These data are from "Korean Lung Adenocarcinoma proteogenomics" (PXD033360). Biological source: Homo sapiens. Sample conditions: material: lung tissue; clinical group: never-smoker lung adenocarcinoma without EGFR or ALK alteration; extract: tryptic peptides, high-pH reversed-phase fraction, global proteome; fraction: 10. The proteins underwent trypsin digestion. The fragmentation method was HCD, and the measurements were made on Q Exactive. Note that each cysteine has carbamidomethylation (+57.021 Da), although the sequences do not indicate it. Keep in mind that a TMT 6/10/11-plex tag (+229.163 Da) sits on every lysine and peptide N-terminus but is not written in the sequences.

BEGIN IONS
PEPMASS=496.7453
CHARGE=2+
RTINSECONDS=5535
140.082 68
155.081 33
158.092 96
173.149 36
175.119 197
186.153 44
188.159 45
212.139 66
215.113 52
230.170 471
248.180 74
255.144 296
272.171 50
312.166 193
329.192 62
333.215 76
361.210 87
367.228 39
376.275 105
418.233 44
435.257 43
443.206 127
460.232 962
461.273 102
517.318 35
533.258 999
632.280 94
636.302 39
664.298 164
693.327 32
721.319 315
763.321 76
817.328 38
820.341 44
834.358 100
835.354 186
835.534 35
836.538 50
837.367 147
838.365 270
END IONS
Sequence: MGDMGPR (confidence 0.99)
Formula: C37[13C]4H70N11[15N]O12S2 | Bonds covered: 6 of 6 | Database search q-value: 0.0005 | Taxon: Homo sapiens
Ions assigned: 175.119 (y1) | 272.171 (y2) | 329.192 (y3) | 460.232 (y4) | 632.280 (y6) | 361.210 (b1) | 418.233 (b2) | 533.258 (b3) | 664.298 (b4) | 721.319 (b5) | 158.092 (y1-NH3) | 255.144 (y2-NH3) | 312.166 (y3-NH3) | 443.206 (y4-NH3) | 333.215 (a1) | 636.302 (a4) | 693.327 (a5) | 155.081 (int. GP) | 230.170 (tag ion)